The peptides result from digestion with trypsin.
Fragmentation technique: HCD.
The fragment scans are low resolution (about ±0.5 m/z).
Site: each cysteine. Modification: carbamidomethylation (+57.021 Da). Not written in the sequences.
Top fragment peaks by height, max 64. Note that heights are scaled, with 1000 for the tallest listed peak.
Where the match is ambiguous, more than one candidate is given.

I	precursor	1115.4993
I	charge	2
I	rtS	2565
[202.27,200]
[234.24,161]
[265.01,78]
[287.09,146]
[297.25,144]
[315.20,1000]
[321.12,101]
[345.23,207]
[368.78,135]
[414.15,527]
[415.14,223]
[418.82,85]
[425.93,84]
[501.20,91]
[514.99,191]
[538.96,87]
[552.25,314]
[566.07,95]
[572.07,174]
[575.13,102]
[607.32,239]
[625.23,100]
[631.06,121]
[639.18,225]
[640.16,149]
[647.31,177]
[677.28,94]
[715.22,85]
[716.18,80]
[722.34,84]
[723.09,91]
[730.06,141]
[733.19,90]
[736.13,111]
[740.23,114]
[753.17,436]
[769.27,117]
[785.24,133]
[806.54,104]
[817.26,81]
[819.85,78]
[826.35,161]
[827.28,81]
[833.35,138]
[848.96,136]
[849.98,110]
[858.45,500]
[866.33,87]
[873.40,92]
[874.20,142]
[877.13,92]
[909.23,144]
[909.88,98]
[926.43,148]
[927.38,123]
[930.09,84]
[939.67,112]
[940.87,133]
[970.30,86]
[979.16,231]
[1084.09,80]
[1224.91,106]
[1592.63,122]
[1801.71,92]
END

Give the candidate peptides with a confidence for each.
- NSLVTGGEDDRM[Oxidation]SVNSGSSSSK (very high)

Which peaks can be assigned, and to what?
y2 (234.24) | y3 (321.12) | y6 (552.25) | y7 (639.18) | y8 (753.17) | y17 2+ (858.45) | b3 (315.20) | b4 (414.15) | b5 (514.99) | b6 (572.07) | b9 (873.40) | y8-NH3 (736.13) | b3-H2O (297.25) | b8-H2O (740.23) | b10-H2O (970.30) | a3 (287.09)